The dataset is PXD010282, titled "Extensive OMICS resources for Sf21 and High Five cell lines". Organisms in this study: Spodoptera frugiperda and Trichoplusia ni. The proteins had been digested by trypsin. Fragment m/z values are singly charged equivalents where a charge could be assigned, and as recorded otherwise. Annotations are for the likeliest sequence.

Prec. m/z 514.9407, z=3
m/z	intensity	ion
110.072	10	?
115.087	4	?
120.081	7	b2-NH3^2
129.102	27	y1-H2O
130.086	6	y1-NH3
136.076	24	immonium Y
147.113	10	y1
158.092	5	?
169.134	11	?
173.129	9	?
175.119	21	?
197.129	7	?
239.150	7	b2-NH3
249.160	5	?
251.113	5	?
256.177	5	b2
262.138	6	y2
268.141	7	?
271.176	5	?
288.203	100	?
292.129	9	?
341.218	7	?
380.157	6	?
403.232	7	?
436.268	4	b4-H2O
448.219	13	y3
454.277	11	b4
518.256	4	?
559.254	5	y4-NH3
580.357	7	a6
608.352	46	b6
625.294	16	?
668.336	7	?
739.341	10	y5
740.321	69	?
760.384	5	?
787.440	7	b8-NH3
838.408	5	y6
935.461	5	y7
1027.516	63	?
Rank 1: VRPTPGPVYQWDK
Probability correct: 0.99
Not ruled out: none close
Monoisotopic mass: 1541.7991 Da; Precursor error: +0.8 ppm; Backbone bonds with an ion: 8 of 12; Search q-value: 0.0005; From protein: NADH dehydrogenase [ubiquinone] 1 alpha subcomplex subunit 7 (LOC118274545, A0A2H1V8C9); Position in protein: 95-107; Organism: Spodoptera frugiperda; Precursor neutral mass: 1541.800 Da; Specificity: one end was not made by the enzyme